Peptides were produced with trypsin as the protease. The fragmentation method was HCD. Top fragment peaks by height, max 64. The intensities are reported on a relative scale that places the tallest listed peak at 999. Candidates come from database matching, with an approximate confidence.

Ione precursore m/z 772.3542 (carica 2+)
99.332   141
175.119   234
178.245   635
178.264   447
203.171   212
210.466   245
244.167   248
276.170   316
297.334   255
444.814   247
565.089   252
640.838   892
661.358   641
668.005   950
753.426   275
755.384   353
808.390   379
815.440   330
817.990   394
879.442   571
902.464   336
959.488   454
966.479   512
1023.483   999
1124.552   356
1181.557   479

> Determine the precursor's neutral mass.
1542.694 Da; that is (m/z − 1.00728) times 2.

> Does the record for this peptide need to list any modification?
Yes, the peptide is modified: oxidation on M10.

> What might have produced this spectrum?
1) SSSTGTGSAM[Oxidation]SGGLATR 99%

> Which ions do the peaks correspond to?
m/z 175.119: y1+
m/z 276.170: y2+
m/z 661.358: y7+
m/z 808.390: y8+
m/z 815.440: y9-CH4SO+
m/z 879.442: y9+
m/z 902.464: y10-CH4SO+
m/z 959.488: y11-CH4SO+
m/z 966.479: y10+
m/z 1023.483: y11+
m/z 1124.552: y12+
m/z 1181.557: y13+